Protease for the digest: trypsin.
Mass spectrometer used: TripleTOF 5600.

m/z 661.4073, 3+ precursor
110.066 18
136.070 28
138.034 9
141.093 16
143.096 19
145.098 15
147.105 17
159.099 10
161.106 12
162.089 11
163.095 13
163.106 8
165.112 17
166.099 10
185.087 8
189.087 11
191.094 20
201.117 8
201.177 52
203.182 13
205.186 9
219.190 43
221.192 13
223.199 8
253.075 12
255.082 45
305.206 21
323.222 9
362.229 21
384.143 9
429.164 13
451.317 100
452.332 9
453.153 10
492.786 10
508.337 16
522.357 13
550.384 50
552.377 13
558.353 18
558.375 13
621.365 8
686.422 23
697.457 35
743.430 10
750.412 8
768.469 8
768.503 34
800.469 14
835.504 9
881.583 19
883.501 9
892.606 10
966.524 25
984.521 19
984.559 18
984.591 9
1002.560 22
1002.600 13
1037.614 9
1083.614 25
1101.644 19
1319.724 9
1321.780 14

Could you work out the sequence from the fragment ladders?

The precursor at m/z 661.4073 with charge 3+ has a neutral mass of 1981.200 Da.

y series read C-terminus first; origin at water plus a proton (19.018):
y1 451.317: +432.299 = K(+304.21)
y2 550.384: +99.067 = V
y3 697.457: +147.073 = F
y4 768.503: +71.046 = A
y5 881.583: +113.080 = L/I
How far from the last y ion to MH+? 1100.62 = a gap that this step does not resolve

b series, read from the N-terminus, starting from a proton (1.007):
b1 362.229: +361.222 = G with the terminal +304.21
b3 558.353: +196.124 = possibly P + V
b4 686.422: +128.069 = Q
b5 743.430: +57.008 = G
b6 800.469: +57.039 = G
b8 1002.560: +202.091 = possibly A + M, or T + T

Joining the ladders at b 1002.560 and y 881.583: 99.07 = V

That gives [+304.2054]-G{196.124}QGG{202.091}VLAFVK[+304.2054]; these steps do not settle the rest. L is written for L/I.

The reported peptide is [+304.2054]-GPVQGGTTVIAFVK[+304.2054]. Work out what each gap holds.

PV accounts for the 196.124 gap (calc. 196.121).
TT accounts for the 202.091 gap (calc. 202.095).
Total: 1981.182 Da calculated, 1981.200 Da from the precursor.

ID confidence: 99%
Annotated peaks: 451.32: y(1) | 550.38: y(2) | 697.46: y(3) | 768.50: y(4) | 881.58: y(5) | 362.23: b(1) | 558.35: b(3) | 686.42: b(4) | 743.43: b(5) | 800.47: b(6) | 1002.56: b(8) | 883.50: b(7)-H2O | 984.56: b(8)-H2O | 1083.61: b(9)-H2O